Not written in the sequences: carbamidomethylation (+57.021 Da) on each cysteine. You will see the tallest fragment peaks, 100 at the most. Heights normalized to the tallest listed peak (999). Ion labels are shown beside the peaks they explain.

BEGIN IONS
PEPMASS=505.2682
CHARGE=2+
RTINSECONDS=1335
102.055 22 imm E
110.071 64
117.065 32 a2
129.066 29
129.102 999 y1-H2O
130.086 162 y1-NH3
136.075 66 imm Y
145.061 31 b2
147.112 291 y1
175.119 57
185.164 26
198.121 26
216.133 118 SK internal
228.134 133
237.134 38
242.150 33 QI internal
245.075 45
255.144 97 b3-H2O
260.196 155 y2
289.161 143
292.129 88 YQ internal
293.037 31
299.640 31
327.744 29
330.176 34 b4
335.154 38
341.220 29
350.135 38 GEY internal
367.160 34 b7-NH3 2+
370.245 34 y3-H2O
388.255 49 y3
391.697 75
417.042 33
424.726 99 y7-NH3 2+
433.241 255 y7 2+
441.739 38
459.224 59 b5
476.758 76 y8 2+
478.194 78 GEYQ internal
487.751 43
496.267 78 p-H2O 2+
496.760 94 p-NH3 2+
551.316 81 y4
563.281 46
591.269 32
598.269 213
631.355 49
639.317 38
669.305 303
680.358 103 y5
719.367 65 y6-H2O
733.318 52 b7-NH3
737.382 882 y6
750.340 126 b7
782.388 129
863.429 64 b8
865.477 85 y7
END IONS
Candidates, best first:
- GSKGEYQIK (99%)
Calculated monoisotopic mass: 1008.5240 Da
Bonds covered: 8 of 8
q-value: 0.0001
Protein match: Inward rectifier potassium channel 13 (KCNJ13, O60928)
Location: 306-314
Neutral mass: 1008.522 Da
Probable co-eluting peptide: AGVLAGHDNR [z=2] - 129.066 is b2 | 175.119 is y1 | 228.134 is b3 | 289.161 is y2 | 341.220 is b4 | 598.269 is y5 | 669.305 is y6 | 782.388 is y7

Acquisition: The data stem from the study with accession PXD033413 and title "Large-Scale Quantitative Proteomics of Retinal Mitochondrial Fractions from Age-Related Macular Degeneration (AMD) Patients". The sample was obtained from Homo sapiens. Conditions of this sample: material: retinal pigment epithelium, organelle-enriched fraction; clinical group: no AMD (Minnesota Grading System stage 1). The digesting enzyme was trypsin. Mass spectrometer used: Orbitrap Fusion Lumos.